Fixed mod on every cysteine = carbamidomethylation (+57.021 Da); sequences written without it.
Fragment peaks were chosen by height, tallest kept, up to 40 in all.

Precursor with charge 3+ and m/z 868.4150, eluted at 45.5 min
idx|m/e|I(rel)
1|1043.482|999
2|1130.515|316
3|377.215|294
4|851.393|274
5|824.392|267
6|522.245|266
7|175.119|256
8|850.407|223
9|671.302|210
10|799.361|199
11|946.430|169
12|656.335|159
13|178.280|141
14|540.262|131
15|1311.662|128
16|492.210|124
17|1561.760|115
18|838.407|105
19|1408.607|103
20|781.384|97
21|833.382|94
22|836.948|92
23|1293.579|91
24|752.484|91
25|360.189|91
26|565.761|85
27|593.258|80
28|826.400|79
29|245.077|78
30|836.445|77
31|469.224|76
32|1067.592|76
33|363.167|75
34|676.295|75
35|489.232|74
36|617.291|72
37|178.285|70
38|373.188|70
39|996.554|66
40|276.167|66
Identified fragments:
y1	175.119
y3	469.224
y4	540.262
y5	671.302
y6	799.361
y7	946.430
y8	1043.482
y8²⁺	522.245
y9	1130.515
y9²⁺	565.761
y10	1293.579
y11	1408.607
b6	752.484
b8	996.554
b9	1067.592
int DE	245.077
int PFQ	373.188
Putative peptide: IKHLFIDEAQDYSPFQMAYMR [confident, 99%]
Elemental formula: C119H175N29O33S2
Theoretical neutral mass: 2602.2349 Da
Precursor mass error: -4.5 ppm
Matched intensity: 53%
Cleavages seen: 13 of 20
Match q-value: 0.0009
Stretches of unproven order: I1-I6, D7-E8, Y19-M20

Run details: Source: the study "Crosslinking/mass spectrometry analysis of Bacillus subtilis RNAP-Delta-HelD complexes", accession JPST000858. Experimental condition: organism: Bacillus subtilis; material: purified RNA polymerase complex; genotype: RNAP from helD and rpoE (delta) deletion strain; treatment: delta and HelD added; extract: SEC-enriched crosslinked peptides; fraction: SEC fraction 7. The proteins underwent trypsin digestion. Spectra from Orbitrap Fusion Lumos.